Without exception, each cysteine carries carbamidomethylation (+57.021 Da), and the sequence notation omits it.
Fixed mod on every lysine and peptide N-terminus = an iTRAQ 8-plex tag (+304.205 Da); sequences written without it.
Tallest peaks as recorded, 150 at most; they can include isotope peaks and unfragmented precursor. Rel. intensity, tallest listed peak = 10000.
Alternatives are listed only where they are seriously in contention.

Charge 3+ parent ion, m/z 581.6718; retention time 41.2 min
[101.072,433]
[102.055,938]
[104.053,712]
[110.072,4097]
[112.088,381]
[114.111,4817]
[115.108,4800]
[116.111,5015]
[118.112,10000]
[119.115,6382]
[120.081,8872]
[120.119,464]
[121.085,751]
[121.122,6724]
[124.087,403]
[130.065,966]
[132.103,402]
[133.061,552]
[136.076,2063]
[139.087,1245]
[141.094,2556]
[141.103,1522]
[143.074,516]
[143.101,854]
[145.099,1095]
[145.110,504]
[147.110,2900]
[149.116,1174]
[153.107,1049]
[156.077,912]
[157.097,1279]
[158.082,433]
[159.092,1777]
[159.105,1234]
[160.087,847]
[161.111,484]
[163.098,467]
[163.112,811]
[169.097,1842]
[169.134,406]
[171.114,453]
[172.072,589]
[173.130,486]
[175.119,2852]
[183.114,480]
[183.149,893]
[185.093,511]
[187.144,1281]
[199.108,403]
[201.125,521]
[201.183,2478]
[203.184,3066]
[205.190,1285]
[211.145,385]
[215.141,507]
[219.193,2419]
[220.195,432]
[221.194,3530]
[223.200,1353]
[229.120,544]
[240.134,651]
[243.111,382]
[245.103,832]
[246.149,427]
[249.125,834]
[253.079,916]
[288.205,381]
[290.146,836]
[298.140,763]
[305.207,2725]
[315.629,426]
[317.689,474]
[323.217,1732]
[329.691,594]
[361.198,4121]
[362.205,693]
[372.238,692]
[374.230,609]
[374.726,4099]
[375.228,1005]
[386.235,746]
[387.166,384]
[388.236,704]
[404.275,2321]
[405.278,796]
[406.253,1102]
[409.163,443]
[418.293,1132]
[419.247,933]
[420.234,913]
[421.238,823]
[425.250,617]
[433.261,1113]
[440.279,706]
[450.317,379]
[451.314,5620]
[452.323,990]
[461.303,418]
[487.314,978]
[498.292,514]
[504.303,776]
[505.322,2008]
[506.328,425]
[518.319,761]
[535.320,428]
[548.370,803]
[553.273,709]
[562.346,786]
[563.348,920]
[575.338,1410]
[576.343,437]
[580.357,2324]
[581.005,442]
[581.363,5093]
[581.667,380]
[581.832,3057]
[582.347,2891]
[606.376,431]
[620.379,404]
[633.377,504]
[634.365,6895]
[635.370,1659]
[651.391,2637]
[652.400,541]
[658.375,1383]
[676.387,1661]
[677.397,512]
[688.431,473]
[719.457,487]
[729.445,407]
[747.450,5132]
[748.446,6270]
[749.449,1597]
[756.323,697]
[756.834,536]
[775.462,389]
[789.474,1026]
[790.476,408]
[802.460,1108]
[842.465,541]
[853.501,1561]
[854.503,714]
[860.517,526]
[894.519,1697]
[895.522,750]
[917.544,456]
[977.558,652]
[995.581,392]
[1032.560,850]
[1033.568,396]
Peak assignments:
reporter	118.112
b3	634.365
reporter	121.122
reporter	119.115
y4	748.446
y1	451.314
b4	747.450
reporter	116.111
reporter	114.111
reporter	115.108
y4++	374.726
y3	651.391
b2	505.322
b5	894.519
b3 isotope	635.370
y4 isotope	749.449
b1	406.253
y4++ isotope	375.228
b2-H2O	487.314
imm E	102.055
y2-H2O	562.346
b5 isotope	895.522
int LFT	362.205
b6-H2O	977.558
y5++	425.250
y3 isotope	652.400
y3-H2O	633.377
a4	719.457
y3-NH3++	317.689
reporter	120.119
a3	606.376
b2 isotope	506.328
b4-H2O	729.445
parent+++	581.667
Ranking:
- TVELFTPAEK, probability 99%
Chemical formula: C66[13C]14H131N17[15N]2O23; Error: -8.0 ppm; Intensity explained: 40%; Bond coverage: 8 of 9; From protein: Xaa-Pro aminopeptidase 2 (C7M84_012074, A0A423UA16); Protein positions: 160-169; Species: Penaeus vannamei; Precursor neutral mass: 1741.994 Da; Peptide ends: one end was not made by the enzyme; Order not shown by the fragments: A8-E9

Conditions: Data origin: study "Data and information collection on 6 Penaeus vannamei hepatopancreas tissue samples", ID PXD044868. Taxon: Penaeus vannamei. Sample details: material: hepatopancreas; treatment: white spot syndrome virus infection; time: 12 h post infection. The digestion used trypsin. Instrument = Q Exactive HF.